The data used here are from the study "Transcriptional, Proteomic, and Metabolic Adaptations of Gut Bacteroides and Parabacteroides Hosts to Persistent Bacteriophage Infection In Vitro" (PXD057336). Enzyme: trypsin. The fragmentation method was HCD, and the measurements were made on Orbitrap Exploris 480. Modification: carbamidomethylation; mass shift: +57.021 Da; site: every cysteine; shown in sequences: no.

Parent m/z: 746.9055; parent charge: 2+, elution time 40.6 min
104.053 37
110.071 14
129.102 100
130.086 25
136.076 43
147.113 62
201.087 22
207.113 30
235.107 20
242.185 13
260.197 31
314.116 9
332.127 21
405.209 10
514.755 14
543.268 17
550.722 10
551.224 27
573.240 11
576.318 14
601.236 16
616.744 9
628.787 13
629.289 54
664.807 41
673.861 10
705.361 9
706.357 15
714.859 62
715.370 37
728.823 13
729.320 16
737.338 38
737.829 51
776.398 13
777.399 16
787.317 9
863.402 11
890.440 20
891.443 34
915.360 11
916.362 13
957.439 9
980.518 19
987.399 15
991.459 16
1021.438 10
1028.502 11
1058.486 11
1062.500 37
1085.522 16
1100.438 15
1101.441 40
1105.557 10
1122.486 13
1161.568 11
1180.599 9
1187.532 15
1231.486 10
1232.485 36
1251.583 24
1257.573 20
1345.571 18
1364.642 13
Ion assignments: 147.113 y(1) +K; 980.518 y(9); 1180.599 y(11) +AE; 242.185 b(2) +KL; 1105.557 b(11); 673.861 b(13)(2+) +LQ; 129.102 y(1)-H2O; 130.086 y(1)-NH3; 405.209 y(7)-NH3(2+); 110.071 Imm-H
Best candidate: KLAAEGPSDVHLQK
Probability: 90%
PTMs: none; Chemical formula: C65H109N19O21; Precursor mass error: -5.4 ppm; Matched intensity: 19%; Cleavages seen: 5 of 13; Observed mass: 1491.796 Da; Order taken from the database: K1-L2, A4-E5, G6-H11, L12-Q13
Probable co-eluting peptide: YAGDGHNAEANMLK/2 at m/z 745.84, with 235.107 b(2); 260.197 y(2); 576.318 y(5); 601.236 b(6); 705.361 y(6); 776.398 y(7); 890.440 y(8); 915.360 b(9); 1100.438 b(11); 1231.486 b(12)